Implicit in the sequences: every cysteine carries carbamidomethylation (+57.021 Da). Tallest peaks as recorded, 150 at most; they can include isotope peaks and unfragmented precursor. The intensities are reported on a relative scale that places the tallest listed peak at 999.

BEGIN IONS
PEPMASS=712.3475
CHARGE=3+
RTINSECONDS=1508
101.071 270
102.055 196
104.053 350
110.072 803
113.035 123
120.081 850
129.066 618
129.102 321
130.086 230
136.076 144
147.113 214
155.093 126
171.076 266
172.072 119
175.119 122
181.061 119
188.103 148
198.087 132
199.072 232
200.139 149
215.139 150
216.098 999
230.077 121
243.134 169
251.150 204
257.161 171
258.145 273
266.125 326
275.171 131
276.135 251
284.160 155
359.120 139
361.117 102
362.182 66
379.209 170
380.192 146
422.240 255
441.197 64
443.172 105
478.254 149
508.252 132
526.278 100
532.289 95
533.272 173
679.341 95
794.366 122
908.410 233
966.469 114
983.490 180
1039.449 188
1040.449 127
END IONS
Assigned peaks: y1 = 147.11, y2 = 275.17, y3 = 422.24, y5 = 679.34, y6 = 794.37, y7 = 908.41, y8 = 1039.45, b2 = 216.10, b8 = 983.49, y1-H2O = 129.10, y1-NH3 = 130.09, y2-H2O = 257.16, y2-NH3 = 258.15, y4-H2O = 532.29, y4-NH3 = 533.27, b2-H2O = 198.09, b2-NH3 = 199.07, b4-NH3 = 441.20, b8-NH3 = 966.47, a2 = 188.10, int. IE-CO = 215.14, int. ND = 230.08, int. IE = 243.13, int. LH = 251.15, int. HQ = 266.13, int. QF = 276.14, int. NDE = 359.12, int. MND = 361.12, int. ELH-H2O = 362.18, int. LHQ = 379.21, int. ELH = 380.19, int. ELHQ = 508.25, int. LHQF = 526.28, Q immonium = 101.07, E immonium = 102.06, M immonium = 104.05, H immonium = 110.07, F immonium = 120.08, y8 isotope = 1040.45
Candidate: TNIELHQFIMNDEQFQK - 99%
Modifications: none | Molecular formula: C94H143N25O30S | Calculated mass: 2134.0153 Da | Share of listed intensity explained: 80% | Backbone bonds with an ion: 9 of 16 | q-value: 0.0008

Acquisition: The peptides come from proteins digested with trypsin. Measurements were performed with Q Exactive as the instrument.